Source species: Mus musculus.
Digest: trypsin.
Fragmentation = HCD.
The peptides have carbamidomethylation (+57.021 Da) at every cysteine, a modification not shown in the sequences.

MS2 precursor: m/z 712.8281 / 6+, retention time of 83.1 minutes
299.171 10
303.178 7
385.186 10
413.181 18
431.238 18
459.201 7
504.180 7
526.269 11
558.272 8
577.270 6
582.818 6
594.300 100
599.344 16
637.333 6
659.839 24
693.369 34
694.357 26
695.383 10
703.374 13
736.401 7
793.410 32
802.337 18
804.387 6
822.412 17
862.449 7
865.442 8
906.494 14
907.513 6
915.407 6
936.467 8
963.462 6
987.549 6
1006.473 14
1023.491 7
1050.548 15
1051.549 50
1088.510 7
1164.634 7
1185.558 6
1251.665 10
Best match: AQVCVEDISDILEDHAQHHFHPYIAYCSNEVYQQR
Estimated probability: 90%
Modified residues: only the fixed ones
Chemical formula: C186H271N53O60S2
Cleavages seen: 11 of 34
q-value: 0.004
Species: Mus musculus
Observed mass: 4270.925 Da
Fragment annotation: 303.178 -> y2; 431.238 -> y3; 594.300 -> y4; 693.369 -> y5; 822.412 -> y6; 936.467 -> y7; 1023.491 -> y8; 299.171 -> b3; 459.201 -> b4; 558.272 -> b5; 802.337 -> b7; 577.270 -> y4-NH3; 1006.473 -> y8-NH3; 504.180 -> internal CVED